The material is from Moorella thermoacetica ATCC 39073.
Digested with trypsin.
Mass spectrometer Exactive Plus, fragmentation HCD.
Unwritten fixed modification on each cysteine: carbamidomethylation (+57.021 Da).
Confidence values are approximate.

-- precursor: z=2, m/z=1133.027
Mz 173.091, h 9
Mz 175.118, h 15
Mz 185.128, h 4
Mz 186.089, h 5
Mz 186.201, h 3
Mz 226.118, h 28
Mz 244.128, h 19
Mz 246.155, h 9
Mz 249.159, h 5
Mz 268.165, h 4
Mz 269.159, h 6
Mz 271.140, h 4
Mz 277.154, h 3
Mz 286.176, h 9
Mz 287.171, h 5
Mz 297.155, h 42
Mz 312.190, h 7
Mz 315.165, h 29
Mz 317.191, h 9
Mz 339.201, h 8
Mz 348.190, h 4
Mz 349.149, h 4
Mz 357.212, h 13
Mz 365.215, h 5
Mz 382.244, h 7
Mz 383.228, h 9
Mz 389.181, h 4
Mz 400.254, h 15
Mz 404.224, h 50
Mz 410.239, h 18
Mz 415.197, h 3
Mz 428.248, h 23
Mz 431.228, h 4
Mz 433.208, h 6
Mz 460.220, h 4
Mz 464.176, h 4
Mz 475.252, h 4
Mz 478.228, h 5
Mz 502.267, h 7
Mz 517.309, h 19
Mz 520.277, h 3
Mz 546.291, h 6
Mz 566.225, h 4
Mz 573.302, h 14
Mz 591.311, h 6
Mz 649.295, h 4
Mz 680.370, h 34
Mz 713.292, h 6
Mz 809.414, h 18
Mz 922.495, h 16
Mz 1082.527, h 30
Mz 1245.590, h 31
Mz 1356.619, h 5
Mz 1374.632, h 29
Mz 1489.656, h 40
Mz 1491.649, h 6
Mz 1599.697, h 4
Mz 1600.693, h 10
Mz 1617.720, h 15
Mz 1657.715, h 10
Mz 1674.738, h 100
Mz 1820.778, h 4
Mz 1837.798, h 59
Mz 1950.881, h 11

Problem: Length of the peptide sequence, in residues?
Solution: The peptide is 20 residues long.

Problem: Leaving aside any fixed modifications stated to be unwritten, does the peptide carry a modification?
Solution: No, nothing to report.

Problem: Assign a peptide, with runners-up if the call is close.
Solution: AATALYGQDEYCLEYISAAR - 0.99

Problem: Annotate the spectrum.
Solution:
- 173.09: int AT
- 175.12: y1
- 185.13: int AL
- 186.09: int GQ
- 226.12: b3-H2O
- 244.13: b3
- 246.16: y2
- 249.16: int LY-CO
- 268.17: int TAL-H2O
- 277.15: int LY
- 286.18: int TAL
- 287.17: a4
- 297.16: b4-H2O
- 315.17: b4
- 317.19: y3
- 348.19: int ALY
- 349.15: int YGQ
- 357.21: int ATAL
- 400.25: a5
- 404.22: y4
- 410.24: b5-H2O
- 428.25: b5
- 464.18: int YGQD
- 517.31: y5
- 566.23: int EYCL
- 573.30: b6-H2O
- 591.31: b6
- 680.37: y6
- 809.41: y7
- 922.50: y8
- 1082.53: y9
- 1245.59: y10
- 1356.62: y11-H2O
- 1374.63: y11
- 1489.66: y12
- 1599.70: y13-H2O
- 1600.69: y13-NH3
- 1617.72: y13
- 1657.72: y14-NH3
- 1674.74: y14
- 1820.78: y15-NH3
- 1837.80: y15
- 1950.88: y16

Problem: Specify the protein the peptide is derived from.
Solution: 5-methyltetrahydrofolate--homocysteine S-methyltransferase (Moth_2115, Q2RGN2), residues 240 to 259 (shared; other genes: 1).